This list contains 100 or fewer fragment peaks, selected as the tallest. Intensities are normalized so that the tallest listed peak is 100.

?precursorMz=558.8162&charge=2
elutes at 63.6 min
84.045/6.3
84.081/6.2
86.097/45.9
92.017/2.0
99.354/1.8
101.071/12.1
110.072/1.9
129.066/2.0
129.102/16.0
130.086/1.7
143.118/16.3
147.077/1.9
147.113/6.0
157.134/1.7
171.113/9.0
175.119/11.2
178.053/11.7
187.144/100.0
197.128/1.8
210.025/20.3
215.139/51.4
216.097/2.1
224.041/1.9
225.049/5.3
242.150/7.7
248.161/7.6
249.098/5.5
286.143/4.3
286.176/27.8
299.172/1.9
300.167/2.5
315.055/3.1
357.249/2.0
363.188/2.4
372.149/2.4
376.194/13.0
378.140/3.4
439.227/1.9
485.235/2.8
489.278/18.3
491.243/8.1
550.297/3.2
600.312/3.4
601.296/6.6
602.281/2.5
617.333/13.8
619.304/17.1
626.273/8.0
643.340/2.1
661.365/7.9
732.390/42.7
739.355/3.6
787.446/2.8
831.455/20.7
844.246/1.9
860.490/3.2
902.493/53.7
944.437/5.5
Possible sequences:
* TLAVLQQDTK [0.99]
Calculated monoisotopic mass: 1115.6186 Da; Precursor error: -0.7 ppm; Matched intensity: 74%; Bonds covered: 8 of 9; Protein: Ferric aerobactin receptor (PA4675, Q9HVC0); Residues: 583-592; Observed mass: 1115.618 Da
Fragment ions: 84.045 (Q-NH3 immonium); 84.081 (K-NH3 immonium); 86.097 (L/I immonium); 101.071 (Q immonium); 129.102 (y(1)-H2O); 130.086 (y(1)-NH3); 143.118 (int. AV-CO); 147.113 (y(1)); 171.113 (int. AV); 187.144 (a(2)); 197.128 (b(2)-H2O); 215.139 (b(2)); 242.150 (int. LQ); 248.161 (y(2)); 286.176 (b(3)); 363.188 (y(3)); 372.149 (int. QQD); 485.235 (int. LQQD); 491.243 (y(4)); 550.297 (p-NH3++); 601.296 (y(5)-H2O); 602.281 (y(5)-NH3); 619.304 (y(5)); 732.390 (y(6)); 831.455 (y(7)); 902.493 (y(8))

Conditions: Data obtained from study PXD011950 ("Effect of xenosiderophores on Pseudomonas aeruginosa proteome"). The sample derives from Pseudomonas aeruginosa PAO1. The study asks how Pseudomonas aeruginosa changes its proteome when it senses siderophores made by other microbes (xenosiderophores). PAO1 was grown under iron starvation with or without different xenosiderophores, and cell lysates were analysed by shotgun proteomics in biological triplicates. Recorded for this sample: strain: PAO1; material: cell lysate; medium: iron-starvation medium. The enzyme used for digestion was trypsin. Data were collected on Q Exactive.